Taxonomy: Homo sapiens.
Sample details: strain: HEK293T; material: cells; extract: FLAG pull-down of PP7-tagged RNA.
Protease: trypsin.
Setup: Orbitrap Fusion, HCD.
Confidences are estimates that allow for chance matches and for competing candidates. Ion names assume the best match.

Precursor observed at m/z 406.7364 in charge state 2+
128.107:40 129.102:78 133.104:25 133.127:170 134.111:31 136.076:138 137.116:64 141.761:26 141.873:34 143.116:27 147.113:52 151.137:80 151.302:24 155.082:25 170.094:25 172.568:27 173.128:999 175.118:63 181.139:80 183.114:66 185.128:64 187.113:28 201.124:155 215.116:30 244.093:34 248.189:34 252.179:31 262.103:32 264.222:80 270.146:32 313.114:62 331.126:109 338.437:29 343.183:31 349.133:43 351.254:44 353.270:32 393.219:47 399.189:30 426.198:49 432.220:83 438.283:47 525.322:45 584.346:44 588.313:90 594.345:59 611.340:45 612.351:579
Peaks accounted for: 151.137 is y1+ | 264.222 is y2+ | 351.254 is y3+ | 438.283 is y4+ | 525.322 is y5+ | 612.351 is y6+ | 201.124 is b2+ | 133.127 is y1-H2O+ | 134.111 is y1-NH3+ | 594.345 is y6-H2O+ | 183.114 is b2-H2O+ | 270.146 is b3-H2O+ | 173.128 is a2+ | 244.093 is int. SSS-H2O | 262.103 is int. SSS | 349.133 is int. SSSS
Best match: TVSSSSLK[Label:2H(4)]
P(correct): 0.99
Modified residues: a SILAC label on K8
Calculated mass: 811.4589 Da
Mass error: -0.8 ppm
Backbone bonds with an ion: 6 of 7
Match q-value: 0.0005
Protein match: CWF19-like protein 2 (CWF19L2, Q2TBE0)
Species: Homo sapiens
Observed mass: 811.458 Da
Order taken from the database: T1-V2